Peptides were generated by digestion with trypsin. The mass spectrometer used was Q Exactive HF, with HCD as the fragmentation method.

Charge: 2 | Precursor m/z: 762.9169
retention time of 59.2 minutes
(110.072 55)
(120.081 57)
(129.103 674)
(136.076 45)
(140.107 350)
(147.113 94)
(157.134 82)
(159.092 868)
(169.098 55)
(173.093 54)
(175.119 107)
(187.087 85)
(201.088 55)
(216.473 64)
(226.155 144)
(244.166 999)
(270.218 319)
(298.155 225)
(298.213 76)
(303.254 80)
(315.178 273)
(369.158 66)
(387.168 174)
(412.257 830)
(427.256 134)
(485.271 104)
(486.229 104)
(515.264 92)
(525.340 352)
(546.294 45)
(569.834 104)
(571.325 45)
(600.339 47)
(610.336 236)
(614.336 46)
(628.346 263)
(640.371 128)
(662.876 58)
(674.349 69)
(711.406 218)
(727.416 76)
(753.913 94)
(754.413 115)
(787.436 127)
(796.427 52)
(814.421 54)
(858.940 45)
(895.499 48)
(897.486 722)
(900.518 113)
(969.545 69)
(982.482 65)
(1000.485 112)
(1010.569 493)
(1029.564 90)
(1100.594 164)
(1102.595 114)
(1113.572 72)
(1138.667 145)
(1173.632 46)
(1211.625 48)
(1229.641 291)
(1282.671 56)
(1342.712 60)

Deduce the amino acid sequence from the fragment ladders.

The precursor appears at m/z 762.9169 with charge 2+; its neutral mass is 1523.819 Da.

With water plus a proton (19.018) as the starting point, the y ladder from the C-terminus reads:
y1 147.113: +128.095 = K
y2 244.166: +97.053 = P
y4 412.257: +168.091 = a gap that could be A + P
y5 525.340: +113.083 = L/I
y6 640.371: +115.031 = D
y7 711.406: +71.035 = A
y8 897.486: +186.080 = W
y9 1010.569: +113.083 = L/I
y10 1138.667: +128.098 = K
How far from the last y ion to MH+? 386.16 = an open gap

b-ion ladder, read starting at the N-terminus, from a single proton (1.007):
b2 201.088: +200.081 = a gap that could be A + E, or C + P
b3 387.168: +186.080 = W
b4 515.264: +128.096 = K
b5 628.346: +113.082 = L/I
b6 814.421: +186.075 = W
b ion 1000.485: +186.064 = a gap that could be W, or A + D, or E + G
b ion 1113.572: +113.087 = L/I

That gives [gap 200.081]WKLWADL[gap 168.091]PK; these steps do not settle the rest. L stands for leucine or isoleucine, which have the same mass.

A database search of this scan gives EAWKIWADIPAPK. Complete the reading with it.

200.081 Da is EA, whose residues add up to 200.080.
168.091 Da is PA, whose residues add up to 168.090.
Whole peptide: calculated 1523.814 Da, measured 1523.819.

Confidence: 0.99
Marked peaks:
y2 244.166
imm. W 159.092
y4 412.257
y8 897.486
y1-H2O 129.103
y9 1010.569
y5 525.340
b5 628.346
b5-H2O 610.336
y7 711.406
b3 387.168
y10 1138.667
y2-H2O 226.155
y6 640.371
precursor-H2O²⁺ isotope 754.413
b8 1000.485
y10²⁺ 569.834
precursor-H2O²⁺ 753.913
y1 147.113
b4 515.264
b9 1113.572
b3-H2O 369.158
b8-H2O 982.482
y11²⁺ 662.876
int(PA) 169.098
b2 201.088
b6 814.421
a2 173.093